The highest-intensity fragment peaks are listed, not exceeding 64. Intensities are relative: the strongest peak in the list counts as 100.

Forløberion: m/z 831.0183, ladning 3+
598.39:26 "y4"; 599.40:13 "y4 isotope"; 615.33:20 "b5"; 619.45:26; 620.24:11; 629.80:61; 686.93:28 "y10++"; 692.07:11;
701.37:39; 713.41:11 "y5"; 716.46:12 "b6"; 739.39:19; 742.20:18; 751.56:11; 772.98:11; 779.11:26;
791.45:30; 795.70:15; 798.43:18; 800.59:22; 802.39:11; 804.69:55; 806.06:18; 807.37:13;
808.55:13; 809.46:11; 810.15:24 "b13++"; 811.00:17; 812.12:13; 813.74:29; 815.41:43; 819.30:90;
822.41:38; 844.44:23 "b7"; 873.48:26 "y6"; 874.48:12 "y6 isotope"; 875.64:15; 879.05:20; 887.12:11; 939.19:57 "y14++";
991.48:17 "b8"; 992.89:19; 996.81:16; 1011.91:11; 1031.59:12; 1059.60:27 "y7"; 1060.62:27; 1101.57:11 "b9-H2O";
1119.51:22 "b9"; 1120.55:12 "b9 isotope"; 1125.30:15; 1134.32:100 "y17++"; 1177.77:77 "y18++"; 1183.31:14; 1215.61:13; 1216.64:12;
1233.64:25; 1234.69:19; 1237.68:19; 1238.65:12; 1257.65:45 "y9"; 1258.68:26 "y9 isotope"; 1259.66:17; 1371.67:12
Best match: HSFQDTQFQN(deam)PTWC(cam)DYC(cam)KK
Reliability: 60%
Alternative assignments: HSFQDTQFQ(deam)NPTWC(cam)DYC(cam)KK, probability 10%
Measured neutral mass: 2490.033 Da

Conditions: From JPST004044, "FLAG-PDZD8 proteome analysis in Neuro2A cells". The analysed material came from Mus musculus. Recorded for this sample: strain: Neuro2A; material: cells; extract: FLAG immunoprecipitate. Enzyme: trypsin. For these measurements the instrument was LTQ Orbitrap. Fragments were measured at unit resolution, so match them within 0.5 m/z.